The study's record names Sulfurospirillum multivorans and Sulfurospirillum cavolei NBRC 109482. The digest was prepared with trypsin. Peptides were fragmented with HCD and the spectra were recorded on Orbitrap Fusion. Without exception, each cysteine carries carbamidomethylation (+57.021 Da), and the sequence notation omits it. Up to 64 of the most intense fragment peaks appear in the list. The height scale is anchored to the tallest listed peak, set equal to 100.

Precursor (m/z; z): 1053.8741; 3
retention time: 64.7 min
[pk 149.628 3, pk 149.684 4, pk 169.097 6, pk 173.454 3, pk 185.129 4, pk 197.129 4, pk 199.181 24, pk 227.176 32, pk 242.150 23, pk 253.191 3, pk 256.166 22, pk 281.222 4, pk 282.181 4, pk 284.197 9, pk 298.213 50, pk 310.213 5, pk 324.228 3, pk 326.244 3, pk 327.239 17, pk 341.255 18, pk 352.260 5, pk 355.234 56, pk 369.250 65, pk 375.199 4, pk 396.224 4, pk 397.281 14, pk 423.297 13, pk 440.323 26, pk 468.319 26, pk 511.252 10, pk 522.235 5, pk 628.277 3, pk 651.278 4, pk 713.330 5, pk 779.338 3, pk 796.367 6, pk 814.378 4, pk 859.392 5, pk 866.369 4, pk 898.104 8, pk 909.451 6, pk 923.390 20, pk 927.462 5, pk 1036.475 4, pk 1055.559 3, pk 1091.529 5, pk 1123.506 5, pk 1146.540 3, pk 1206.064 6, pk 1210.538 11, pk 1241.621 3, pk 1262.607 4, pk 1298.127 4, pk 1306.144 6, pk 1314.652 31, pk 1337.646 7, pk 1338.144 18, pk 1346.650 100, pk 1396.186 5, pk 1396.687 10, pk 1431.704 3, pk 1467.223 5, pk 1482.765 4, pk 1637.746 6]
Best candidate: LLAAVPAINDMATIKGEQISSIGSQEM[+15.9949]NNK (very strong)
Mods: oxidation on M27; Molecular formula: C133H227N37O47S2; Calculated mass: 3158.5951 Da; Explained intensity: 82%; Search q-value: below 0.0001; Protein: L-asparagine amidohydrolase (ansA, A0AA86AQI4); Residues: 55-84
Fragment annotation: 1346.650 y25++, 369.250 b4, 355.234 int(LAAV), 298.213 b3, 227.176 b2, 1314.652 y25-CH4SO++, 468.319 b5, 440.323 a5, 199.181 a2, 242.150 int(QI), 256.166 int(LAA), 923.390 y8, 1338.144 y25-NH3++, 341.255 a4, 1210.538 y11, 511.252 int(PAIND), 1396.687 y26++ isotope, 1337.646 y25-H2O++, 169.097 int(PA), 1206.064 y22++, 1637.746 y15, 1123.506 y10, 859.392 y8-CH4SO, 1467.223 y28++, 1396.186 y26++, 522.235 y4, 1091.529 y20++, 1262.607 y23++, 197.129 int(VP), 651.278 y5, 185.129 int(LA), 282.181 int(PAI), 375.199 y3, 396.224 int(PAIN), 1036.475 y9, 866.369 y7, 1298.127 y24++, 1146.540 y11-CH4SO, 1431.704 y27++, 779.338 y6